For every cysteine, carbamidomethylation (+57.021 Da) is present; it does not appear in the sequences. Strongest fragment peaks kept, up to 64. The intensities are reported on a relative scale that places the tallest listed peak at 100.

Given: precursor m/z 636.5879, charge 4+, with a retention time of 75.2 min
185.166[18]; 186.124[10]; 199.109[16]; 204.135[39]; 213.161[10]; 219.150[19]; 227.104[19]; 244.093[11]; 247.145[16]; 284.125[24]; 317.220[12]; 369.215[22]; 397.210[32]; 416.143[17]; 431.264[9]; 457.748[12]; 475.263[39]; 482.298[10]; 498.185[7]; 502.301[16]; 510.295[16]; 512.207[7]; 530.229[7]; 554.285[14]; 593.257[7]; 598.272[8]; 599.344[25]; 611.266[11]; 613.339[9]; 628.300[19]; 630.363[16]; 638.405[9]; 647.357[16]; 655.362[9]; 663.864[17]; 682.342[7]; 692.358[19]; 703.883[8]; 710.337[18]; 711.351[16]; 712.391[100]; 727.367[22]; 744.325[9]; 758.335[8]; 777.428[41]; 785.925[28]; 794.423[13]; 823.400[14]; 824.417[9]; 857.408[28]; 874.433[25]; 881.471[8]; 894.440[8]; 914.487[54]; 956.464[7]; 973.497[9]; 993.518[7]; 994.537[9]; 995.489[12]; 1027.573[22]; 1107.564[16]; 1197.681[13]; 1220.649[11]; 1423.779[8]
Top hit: VLNEGDVFVFPEGLIHFQANIGK - 0.99
Mods: none
Precursor mass error: +0.2 ppm
Cleavages seen: 16 of 22
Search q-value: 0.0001
Order not shown by the fragments: V1-L2, N3-D6, G13-L14, G22-K23
Ion assignments:
185.166[18] [a2]; 186.124[10] [y2-H2O]; 199.109[16] [int(PE-CO)]; 204.135[39] [y2]; 213.161[10] [b2]; 219.150[19] [int(VF-CO)]; 227.104[19] [int(PE)]; 244.093[11] [int(NE)]; 247.145[16] [int(VF)]; 284.125[24] [int(PEG)]; 317.220[12] [y3]; 369.215[22] [unknown]; 397.210[32] [int(PEGL)]; 416.143[17] [int(NEGD)]; 431.264[9] [y4]; 457.748[12] [y8++]; 475.263[39] [y13+++]; 482.298[10] [unknown]; 498.185[7] [unknown]; 502.301[16] [y5]; 510.295[16] [int(PEGLI)]; 512.207[7] [unknown]; 530.229[7] [unknown]; 554.285[14] [unknown]; 593.257[7] [unknown]; 598.272[8] [unknown]; 599.344[25] [y11++]; 611.266[11] [b6-NH3]; 613.339[9] [y6-NH3]; 628.300[19] [b6]; 630.363[16] [y6]; 638.405[9] [unknown]; 647.357[16] [int(PEGLIH)]; 655.362[9] [unknown]; 663.864[17] [y12++]; 682.342[7] [unknown]; 692.358[19] [unknown]; 703.883[8] [y13-NH3++]; 710.337[18] [b7-NH3]; 711.351[16] [unknown]; 712.391[100] [y13++]; 727.367[22] [b7]; 744.325[9] [unknown]; 758.335[8] [unknown]; 777.428[41] [y7]; 785.925[28] [y14++]; 794.423[13] [unknown]; 823.400[14] [unknown]; 824.417[9] [unknown]; 857.408[28] [b8-NH3]; 874.433[25] [b8]; 881.471[8] [unknown]; 894.440[8] [unknown]; 914.487[54] [y8]; 956.464[7] [unknown]; 973.497[9] [b9]; 993.518[7] [unknown]; 994.537[9] [unknown]; 995.489[12] [unknown]; 1027.573[22] [y9]; 1107.564[16] [unknown]; 1197.681[13] [y11]; 1220.649[11] [unknown]; 1423.779[8] [y13]

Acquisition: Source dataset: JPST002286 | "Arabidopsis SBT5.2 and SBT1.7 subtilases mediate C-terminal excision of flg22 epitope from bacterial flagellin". Sample conditions: organism: Arabidopsis thaliana; strain: Columbia; material: submerged culture medium; genotype: wild type; medium: B5 liquid medium with 1% sucrose; extract: Lys-C/trypsin digest. enzyme=trypsin. Data were collected with HCD fragmentation on Q Exactive.